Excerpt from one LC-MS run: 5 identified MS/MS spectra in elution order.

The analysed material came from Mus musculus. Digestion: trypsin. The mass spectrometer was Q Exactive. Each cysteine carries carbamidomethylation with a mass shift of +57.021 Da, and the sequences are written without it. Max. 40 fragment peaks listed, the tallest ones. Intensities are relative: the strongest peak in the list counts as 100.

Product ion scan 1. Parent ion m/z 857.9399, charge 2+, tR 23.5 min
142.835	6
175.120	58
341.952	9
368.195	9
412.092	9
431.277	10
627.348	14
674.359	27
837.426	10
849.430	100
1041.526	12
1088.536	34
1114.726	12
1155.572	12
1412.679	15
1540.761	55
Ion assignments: {"175.12": "y_1", "431.28": "y_3", "674.36": "y_5", "1088.54": "y_9", "627.35": "b_5", "1041.53": "b_9", "1155.57": "b_10", "1412.68": "b_12", "1540.76": "b_13", "368.20": "b_3-NH3", "849.43": "precursor-NH3^2"}
Likeliest peptide: VRELEGEVENEQKR
Chance of being right: 0.90
Precursor error: +0.4 ppm

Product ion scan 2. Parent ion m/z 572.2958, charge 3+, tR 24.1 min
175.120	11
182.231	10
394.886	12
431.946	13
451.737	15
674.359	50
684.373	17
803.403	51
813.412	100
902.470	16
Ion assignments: {"175.12": "y_1", "674.36": "y_5", "803.40": "y_6", "902.47": "y_7", "451.74": "y_7^2", "684.37": "b_6", "813.41": "b_7"}
Likeliest peptide: VRELEGEVENEQKR
Chance of being right: 0.90
Precursor error: +0.6 ppm

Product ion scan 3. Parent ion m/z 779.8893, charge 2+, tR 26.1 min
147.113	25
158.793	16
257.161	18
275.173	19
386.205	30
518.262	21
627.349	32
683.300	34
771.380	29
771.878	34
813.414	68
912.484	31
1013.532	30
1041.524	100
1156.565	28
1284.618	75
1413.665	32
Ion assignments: {"147.11": "y_1", "275.17": "y_2", "518.26": "y_4", "627.35": "b_5", "813.41": "b_7", "912.48": "b_8", "1041.52": "b_9", "1284.62": "b_11", "257.16": "y_2-H2O", "386.21": "y_3-H2O", "1013.53": "a_9", "771.38": "precursor-NH3^2", "771.88": "precursor-NH3^2 isotope"}
Likeliest peptide: VRELEGEVENEQK
Chance of being right: 0.99
Precursor error: +0.4 ppm

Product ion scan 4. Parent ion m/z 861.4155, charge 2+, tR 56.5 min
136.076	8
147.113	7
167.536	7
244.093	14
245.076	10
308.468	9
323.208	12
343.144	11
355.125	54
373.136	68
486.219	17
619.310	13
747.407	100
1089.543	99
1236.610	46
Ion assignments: {"147.11": "y_1", "747.41": "y_6", "1089.54": "y_9", "1236.61": "y_10", "245.08": "b_2", "373.14": "b_3", "486.22": "b_4", "355.13": "b_3-H2O", "244.09": "int(DQ)", "323.21": "int(PPK)", "343.14": "int(PMN)", "136.08": "imm. Y"}
Likeliest peptide: EDQIFPMNPPKYDK
Chance of being right: 0.90
Precursor error: +2.0 ppm

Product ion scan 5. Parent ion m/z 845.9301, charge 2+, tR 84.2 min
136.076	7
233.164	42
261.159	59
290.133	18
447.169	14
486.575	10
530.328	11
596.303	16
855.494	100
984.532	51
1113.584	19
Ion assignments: {"530.33": "y_5", "855.49": "y_8", "984.53": "y_9", "1113.58": "y_10", "261.16": "b_2", "233.16": "a_2", "447.17": "int(MWE)", "596.30": "int(PEVQAA)"}
Likeliest peptide: LFMWEEPEVQAALK
Chance of being right: 0.90
Precursor error: +1.2 ppm